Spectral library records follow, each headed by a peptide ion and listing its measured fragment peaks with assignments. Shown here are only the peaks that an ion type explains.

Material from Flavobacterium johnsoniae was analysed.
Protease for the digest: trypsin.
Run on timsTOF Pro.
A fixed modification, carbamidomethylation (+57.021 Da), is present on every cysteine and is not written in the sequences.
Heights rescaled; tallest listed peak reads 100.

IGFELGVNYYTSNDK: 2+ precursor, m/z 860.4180
318.18 / 7 (b3)
334.14 / 8 (int(GFE))
390.20 / 8 (int(FEL))
419.23 / 12 (a4)
447.22 / 33 (b4)
463.21 / 11 (y4)
560.30 / 10 (b5)
617.33 / 12 (b6)
716.40 / 17 (b7)
727.32 / 8 (y6)
851.42 / 7 (p-18^2)
890.38 / 12 (y7)
1004.43 / 12 (y8)
1103.50 / 7 (y9)
1160.53 / 32 (y10)
1273.61 / 8 (y11)
1719.81 / 100 (p)
Conf.: high, 99%

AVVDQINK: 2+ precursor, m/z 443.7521
228.13 / 3 (int(IN))
244.10 / 1 (int(DQ))
244.13 / 3 (y2-17)
261.15 / 5 (y2)
343.16 / 19 (int(VDQ))
357.21 / 2 (y3-17)
374.24 / 6 (y3)
399.73 / 2 (y7-17^2)
435.23 / 2 (p-17^2)
456.25 / 7 (int(VDQI))
484.29 / 2 (y4-18)
485.27 / 16 (y4-17)
502.29 / 18 (y4)
513.26 / 1 (b5)
600.29 / 6 (y5-17)
617.33 / 60 (y5)
699.37 / 8 (y6-17)
716.39 / 100 (y6)
815.46 / 4 (y7)
Conf.: high, 99%

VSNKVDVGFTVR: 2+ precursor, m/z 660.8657
274.18 / 2 (y2)
358.21 / 3 (y3-17)
411.23 / 3 (b4-18)
429.25 / 5 (b4)
510.30 / 4 (b5-18)
510.79 / 6 (y9^2)
528.31 / 3 (b5)
559.31 / 6 (y10-17^2)
567.81 / 7 (y10^2)
579.33 / 13 (y5)
611.34 / 8 (y11^2)
643.34 / 3 (b6)
678.40 / 3 (y6)
793.42 / 19 (y7)
892.49 / 14 (y8)
1020.58 / 6 (y9)
1047.56 / 2 (b10)
1320.72 / 100 (p)
Conf.: high, 99%

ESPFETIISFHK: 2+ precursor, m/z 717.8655
518.27 / 15 (y4)
590.24 / 22 (b5)
601.32 / 10 (y10-17^2)
609.83 / 100 (y10^2)
631.35 / 8 (y5)
726.43 / 2 (y6-18)
845.50 / 5 (y7)
974.52 / 17 (y8)
1121.59 / 10 (y9)
1218.66 / 5 (y10)
1219.66 / 6 (y10 M+1)
Conf.: high, 99%